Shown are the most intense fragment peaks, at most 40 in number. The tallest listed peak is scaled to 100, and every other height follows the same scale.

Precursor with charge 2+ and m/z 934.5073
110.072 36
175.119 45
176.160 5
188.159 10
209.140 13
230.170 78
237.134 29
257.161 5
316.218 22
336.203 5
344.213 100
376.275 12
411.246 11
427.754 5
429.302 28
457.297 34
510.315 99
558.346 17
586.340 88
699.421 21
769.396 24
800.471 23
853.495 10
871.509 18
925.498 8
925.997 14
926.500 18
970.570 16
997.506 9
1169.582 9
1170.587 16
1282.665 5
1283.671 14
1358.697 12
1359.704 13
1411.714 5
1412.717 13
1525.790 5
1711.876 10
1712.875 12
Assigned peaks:
175.119,y1+ +R
411.246,y3+ +HV
510.315,y4+ +V
769.396,y7+ +GSD
997.506,y9+ +VE
1169.582,y11+ +TA
1282.665,y12+ +L
1411.714,y13+ +E
344.213,b1+ +(+229.16)-N
457.297,b2+ +L
586.340,b3+ +E
699.421,b4+ +L
800.471,b5+ +T
871.509,b6+ +A
970.570,b7+ +V
1358.697,b11+
257.161,y2-NH3+
853.495,b6-H2O+
316.218,a1+
429.302,a2+
558.346,a3+
925.498,prec-H2O++
925.997,prec-NH3++
209.140,internal-VH-CO
237.134,internal-VH
336.203,internal-VHV
110.072,imm(H)
230.170,cleaved tag
926.500,prec-NH3++ M+1
1359.704,b11+ M+1
Matches:
1) (+229.16)-NLELTAVEGSDVHVR, very high
Calculated monoisotopic mass: 1867.0002 Da
Mass error: -0.1 ppm
Bonds covered: 11 of 14
Source protein: Enoyl-[acyl-carrier-protein] reductase, mitochondrial (Mecr, Q9DCS3)
Position in protein: 62-76
Protein's organism: Mus musculus
Order not shown by the fragments: G9-D11, H13-V14

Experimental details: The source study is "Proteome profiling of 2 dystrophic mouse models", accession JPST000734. The origin of the sample is Mus musculus. Digestion: trypsin. The instrument was Q Exactive, and the fragmentation method was HCD.